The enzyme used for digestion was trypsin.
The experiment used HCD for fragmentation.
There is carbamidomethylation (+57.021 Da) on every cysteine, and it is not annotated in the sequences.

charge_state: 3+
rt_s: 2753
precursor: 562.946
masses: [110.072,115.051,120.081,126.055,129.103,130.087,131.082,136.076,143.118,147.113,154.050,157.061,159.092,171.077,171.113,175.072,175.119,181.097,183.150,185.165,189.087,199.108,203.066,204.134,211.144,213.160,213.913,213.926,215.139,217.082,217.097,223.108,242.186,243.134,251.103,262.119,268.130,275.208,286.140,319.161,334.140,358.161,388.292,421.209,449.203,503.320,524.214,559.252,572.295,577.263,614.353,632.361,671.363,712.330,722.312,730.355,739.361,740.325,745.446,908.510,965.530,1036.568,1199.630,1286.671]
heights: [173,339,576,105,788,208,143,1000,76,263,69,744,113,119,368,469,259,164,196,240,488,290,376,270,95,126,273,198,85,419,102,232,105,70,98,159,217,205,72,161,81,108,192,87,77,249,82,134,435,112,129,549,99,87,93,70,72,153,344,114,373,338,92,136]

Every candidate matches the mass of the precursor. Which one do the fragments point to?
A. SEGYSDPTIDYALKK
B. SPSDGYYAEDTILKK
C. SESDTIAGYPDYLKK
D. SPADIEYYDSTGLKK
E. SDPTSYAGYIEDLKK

E
Matched b and y ions by option: 4 for A, 3 for B, 4 for C, 3 for D and 12 for E.

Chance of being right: 0.99
Annotated peaks: 136.08 (Y immonium), 129.10 (y1-18), 632.36 (y5), 175.07 (a2), 203.07 (b2), 965.53 (y8), 745.45 (y6), 1036.57 (y9), 147.11 (y1), 503.32 (y4), 268.13 (int. PTS-18), 130.09 (y1-17), 275.21 (y2), 388.29 (y3), 1286.67 (y11), 614.35 (y5-18), 908.51 (y7), 577.26 (int. PTSYAG), 358.16 (int. IED), 1199.63 (y10), 449.20 (int. PTSY), 286.14 (int. PTS)